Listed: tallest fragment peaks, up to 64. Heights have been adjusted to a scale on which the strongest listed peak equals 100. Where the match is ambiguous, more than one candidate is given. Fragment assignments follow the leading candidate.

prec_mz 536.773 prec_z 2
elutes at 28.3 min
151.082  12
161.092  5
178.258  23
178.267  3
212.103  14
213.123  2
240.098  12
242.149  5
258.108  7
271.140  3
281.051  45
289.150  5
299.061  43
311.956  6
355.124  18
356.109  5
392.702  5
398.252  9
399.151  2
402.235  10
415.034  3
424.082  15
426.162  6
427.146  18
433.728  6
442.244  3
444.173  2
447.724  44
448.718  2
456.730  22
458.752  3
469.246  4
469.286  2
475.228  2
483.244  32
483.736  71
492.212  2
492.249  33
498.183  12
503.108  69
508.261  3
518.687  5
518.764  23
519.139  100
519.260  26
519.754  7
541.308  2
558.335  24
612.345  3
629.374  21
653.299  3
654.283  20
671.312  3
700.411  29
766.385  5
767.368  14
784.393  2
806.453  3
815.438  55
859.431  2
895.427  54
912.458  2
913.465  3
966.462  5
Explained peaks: y2 at 161.092; b2-H2O at 240.098; int. LQ at 242.149; b2 at 258.108; y3-H2O at 271.140; y3 at 289.150; b3-H2O at 355.124; b3-NH3 at 356.109; b7++ at 392.702; int. RLQ at 398.252; y4 at 402.235; b4-H2O at 426.162; b4-NH3 at 427.146; b4 at 444.173; b8-H2O++ at 447.724; b8++ at 456.730; int. ARLQ at 469.286; b9-H2O++ at 483.244; b9-NH3++ at 483.736; b9++ at 492.249; b5-NH3 at 498.183; y5-NH3 at 541.308; y5 at 558.335; y6-NH3 at 612.345; y6 at 629.374; b6-H2O at 653.299; b6-NH3 at 654.283; b6 at 671.312; y7 at 700.411; b7-H2O at 766.385; b7-NH3 at 767.368; b7 at 784.393; y8 at 815.438; b8-NH3 at 895.427; b8 at 912.458; b8 isotope at 913.465; b9-NH3 at 966.462
Top candidate: QEDAARLQAA
Conf.: 99%
Modified residues: none; Chemical formula: C43H73N15O17; Monoisotopic mass: 1071.5309 Da; Cleavages seen: 8 of 9; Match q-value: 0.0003; Protein's organism: Homo sapiens; Order not fixed by the main ion series: Q1-E2

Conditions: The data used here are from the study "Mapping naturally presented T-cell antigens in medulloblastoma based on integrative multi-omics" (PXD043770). Sample: Homo sapiens. The sample: material: brain tumor tissue; clinical group: medulloblastoma; extract: HLA class I immunoprecipitation (W6/32). Protease digestion: not performed. How were the spectra acquired? On Orbitrap Fusion Lumos, using CID.